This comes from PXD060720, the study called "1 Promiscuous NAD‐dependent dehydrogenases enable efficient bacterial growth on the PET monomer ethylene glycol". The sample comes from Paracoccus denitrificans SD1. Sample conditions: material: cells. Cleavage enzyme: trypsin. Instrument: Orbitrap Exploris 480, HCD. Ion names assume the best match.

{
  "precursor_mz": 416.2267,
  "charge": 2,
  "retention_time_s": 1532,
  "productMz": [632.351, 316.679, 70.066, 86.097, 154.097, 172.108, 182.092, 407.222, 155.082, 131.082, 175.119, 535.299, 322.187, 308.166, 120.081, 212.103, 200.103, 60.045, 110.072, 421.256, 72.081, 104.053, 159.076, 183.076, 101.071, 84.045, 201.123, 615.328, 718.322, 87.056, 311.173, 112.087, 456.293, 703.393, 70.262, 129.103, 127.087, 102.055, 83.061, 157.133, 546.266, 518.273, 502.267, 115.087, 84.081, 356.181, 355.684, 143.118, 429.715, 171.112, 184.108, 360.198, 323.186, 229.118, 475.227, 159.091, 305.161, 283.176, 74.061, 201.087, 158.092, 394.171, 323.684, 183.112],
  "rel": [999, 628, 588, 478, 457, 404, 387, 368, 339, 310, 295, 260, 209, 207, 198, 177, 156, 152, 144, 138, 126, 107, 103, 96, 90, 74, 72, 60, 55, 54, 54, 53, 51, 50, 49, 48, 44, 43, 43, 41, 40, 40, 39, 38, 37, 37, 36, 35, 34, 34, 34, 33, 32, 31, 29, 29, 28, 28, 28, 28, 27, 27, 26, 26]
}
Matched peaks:
mz,ion
70.07,P immonium
72.08,V immonium
84.05,Q-NH3 immonium
87.06,N immonium
101.07,a1
112.09,R-NH3 immonium
120.08,F immonium
158.09,y1-NH3
172.11,a2
175.12,y1
182.09,b2-H2O
183.08,b2-NH3
184.11,internal PN-CO
200.10,b2
212.10,internal PN
305.16,y2-NH3
308.17,y5-NH3²⁺
311.17,internal PNV
316.68,y5²⁺
322.19,y2
394.17,b4-NH3
407.22,precursor-H2O²⁺
421.26,y3
518.27,y4-NH3
535.30,y4
615.33,y5-NH3
632.35,y5
703.39,y6
ID: QAPNVFR
Conf.: secure
PTMs: none
Elemental formula: C37H58N12O10
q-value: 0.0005
Protein's organism: Paracoccus denitrificans